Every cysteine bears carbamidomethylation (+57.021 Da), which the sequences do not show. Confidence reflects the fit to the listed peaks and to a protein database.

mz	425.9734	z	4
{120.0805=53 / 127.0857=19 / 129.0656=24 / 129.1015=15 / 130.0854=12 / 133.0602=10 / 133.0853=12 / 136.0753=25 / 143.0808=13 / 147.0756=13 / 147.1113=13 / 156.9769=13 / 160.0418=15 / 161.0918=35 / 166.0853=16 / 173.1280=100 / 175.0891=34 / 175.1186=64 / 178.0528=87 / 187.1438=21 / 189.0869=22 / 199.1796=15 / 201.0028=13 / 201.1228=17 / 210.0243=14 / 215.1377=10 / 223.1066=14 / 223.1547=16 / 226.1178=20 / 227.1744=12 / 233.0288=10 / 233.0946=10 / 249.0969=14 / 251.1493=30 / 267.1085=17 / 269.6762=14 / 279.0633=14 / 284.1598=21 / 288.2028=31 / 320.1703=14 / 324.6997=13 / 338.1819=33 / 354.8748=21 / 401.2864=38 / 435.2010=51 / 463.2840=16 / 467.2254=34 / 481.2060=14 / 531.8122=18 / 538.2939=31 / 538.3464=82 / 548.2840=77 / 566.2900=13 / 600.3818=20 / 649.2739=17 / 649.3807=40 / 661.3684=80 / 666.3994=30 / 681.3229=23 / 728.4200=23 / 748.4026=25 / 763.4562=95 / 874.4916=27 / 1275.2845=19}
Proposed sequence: SLHEVDEQPQHLLR [firm, 99%]
Modified residues: none | Chemical formula: C73H117N23O24 | Calculated mass: 1699.8642 Da | Intensity explained: 51% | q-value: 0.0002 | Protein: Phosphatidylethanolamine-binding protein 2 (Pbp2, Q8VIN1) | Precursor neutral mass: 1699.864 Da | Termini: one end was not made by the enzyme | Stretches of unproven order: S1-L2, E7-Q8
Peak labels: 173.1280: a(2); 763.4562: y(6); 538.3464: y(4); 548.2840: b(5)-H2O; 175.1186: y(1); 649.3807: y(5)-NH3; 401.2864: y(3); 467.2254: b(4); 338.1819: b(3); 538.2939: a(5); 288.2028: y(2); 251.1493: int LH; 666.3994: y(5); 874.4916: y(7)-NH3; 681.3229: b(6); 226.1178: int QP; 201.1228: b(2); 267.1085: int HE; 223.1547: int LH-CO; 199.1796: int LL-CO; 320.1703: b(3)-H2O; 481.2060: int HEVD; 249.0969: int HE-H2O; 269.6762: y(4)^2+; 566.2900: b(5); 227.1744: int LL

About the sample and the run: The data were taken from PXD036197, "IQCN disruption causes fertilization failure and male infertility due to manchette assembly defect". The sample was taken from Mus musculus. Sample conditions: strain: C57BL/6J; material: testis; time: 8 weeks of age; extract: calmodulin immunoprecipitation eluate. For digestion, trypsin was used. The spectra were recorded on Q Exactive HF. Fragment m/z values are singly charged equivalents where a charge could be assigned, and as recorded otherwise.